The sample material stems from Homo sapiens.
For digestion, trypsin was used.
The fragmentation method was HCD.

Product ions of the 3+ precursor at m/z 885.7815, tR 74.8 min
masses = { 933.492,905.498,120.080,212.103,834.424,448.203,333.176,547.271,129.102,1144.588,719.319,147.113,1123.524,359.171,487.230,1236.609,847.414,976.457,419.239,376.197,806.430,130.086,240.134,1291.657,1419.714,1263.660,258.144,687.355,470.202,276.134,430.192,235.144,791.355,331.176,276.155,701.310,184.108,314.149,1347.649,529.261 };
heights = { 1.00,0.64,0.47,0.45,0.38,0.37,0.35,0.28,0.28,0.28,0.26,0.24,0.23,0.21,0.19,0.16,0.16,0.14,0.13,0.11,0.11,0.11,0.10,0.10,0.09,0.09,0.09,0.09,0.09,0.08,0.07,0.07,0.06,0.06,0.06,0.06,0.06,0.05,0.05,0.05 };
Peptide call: YVRPGGGFVPNFQLFEKGDVN[Deamidated]GEK (confidence 99%)
Error: +3.7 ppm | Intensity explained: 94% | Bond coverage: 16 of 23 | Measured neutral mass: 2654.323 Da | Order not fixed by the main ion series: Y1-R3, P4-G7, P10-N11, G18-D19
Assignments:
mz,ion
147.113,y1
276.155,y2
333.176,y3
448.203,y4
547.271,y5
719.319,y7
847.414,y8
976.457,y9
1123.524,y10
1236.609,y11
419.239,b3
687.355,b7
834.424,b8
933.492,b9
1144.588,b11
1291.657,b12
1419.714,b13
129.102,y1-H2O
130.086,y1-NH3
258.144,y2-H2O
430.192,y4-H2O
529.261,y5-H2O
701.310,y7-H2O
1347.649,y12-NH3
235.144,a2
806.430,a8
905.498,a9
1263.660,a12
184.108,int. PN-CO
212.103,int. PN
276.134,int. FQ
359.171,int. PNF
487.230,int. PNFQ
120.080,F immonium